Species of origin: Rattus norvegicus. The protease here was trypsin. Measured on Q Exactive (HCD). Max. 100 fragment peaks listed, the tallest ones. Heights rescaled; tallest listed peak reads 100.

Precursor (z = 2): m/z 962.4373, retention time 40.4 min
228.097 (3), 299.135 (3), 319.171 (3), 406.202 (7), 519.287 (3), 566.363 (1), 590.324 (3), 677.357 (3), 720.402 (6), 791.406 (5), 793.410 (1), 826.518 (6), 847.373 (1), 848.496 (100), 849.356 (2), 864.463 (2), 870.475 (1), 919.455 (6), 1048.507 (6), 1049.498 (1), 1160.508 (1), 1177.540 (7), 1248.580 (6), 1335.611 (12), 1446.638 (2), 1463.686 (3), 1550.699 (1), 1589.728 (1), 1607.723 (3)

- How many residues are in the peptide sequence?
  Residues: 20.

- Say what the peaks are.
  319.17 is y3, 406.20 is y4, 519.29 is y5, 590.32 is y6, 677.36 is y7, 791.41 is y8, 919.46 is y9, 1048.51 is y10, 1177.54 is y11, 1248.58 is y12, 1335.61 is y13, 1550.70 is y15, 1607.72 is y16, 1160.51 is y11-NH3, 1446.64 is y14-NH3, 228.10 is b3-H2O, 299.14 is b4-H2O

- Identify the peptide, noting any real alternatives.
  1. GSTAGSQSAEEQNSALSGSR, 99%